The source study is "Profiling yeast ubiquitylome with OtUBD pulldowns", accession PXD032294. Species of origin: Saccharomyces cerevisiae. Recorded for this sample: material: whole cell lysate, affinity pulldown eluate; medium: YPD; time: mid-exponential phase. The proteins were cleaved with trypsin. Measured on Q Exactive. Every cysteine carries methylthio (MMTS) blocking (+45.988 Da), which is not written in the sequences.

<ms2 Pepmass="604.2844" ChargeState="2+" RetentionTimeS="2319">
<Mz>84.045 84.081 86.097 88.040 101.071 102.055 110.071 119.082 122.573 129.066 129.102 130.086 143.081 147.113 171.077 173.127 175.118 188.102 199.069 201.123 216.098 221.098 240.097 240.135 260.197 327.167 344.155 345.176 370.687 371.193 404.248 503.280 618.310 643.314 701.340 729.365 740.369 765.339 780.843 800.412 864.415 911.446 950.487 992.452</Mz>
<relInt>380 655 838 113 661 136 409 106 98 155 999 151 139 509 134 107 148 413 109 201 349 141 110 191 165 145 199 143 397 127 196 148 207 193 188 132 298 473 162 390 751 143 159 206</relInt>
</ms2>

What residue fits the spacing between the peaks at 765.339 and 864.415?
The peaks are 99.076 apart, matching valine (V) with residue mass 99.068.

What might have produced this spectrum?
NTQVM[Oxidation]DENLK (0.99)

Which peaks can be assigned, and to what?
84.045 -> immonium E-H2O, 84.081 -> immonium K-NH3, 86.097 -> immonium L/I, 88.040 -> immonium D, 101.071 -> immonium Q, 102.055 -> immonium E, 129.102 -> y1-H2O, 130.086 -> y1-NH3, 147.113 -> y1, 188.102 -> a2, 199.069 -> b2-NH3, 216.098 -> b2, 260.197 -> y2, 344.155 -> b3, 503.280 -> y4, 618.310 -> y5, 765.339 -> y6, 800.412 -> y7-CH4SO, 864.415 -> y7

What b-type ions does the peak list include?
b2 and b3.

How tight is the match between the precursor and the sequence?
By calculation the m/z is 604.2848, which means an error of -0.7 ppm.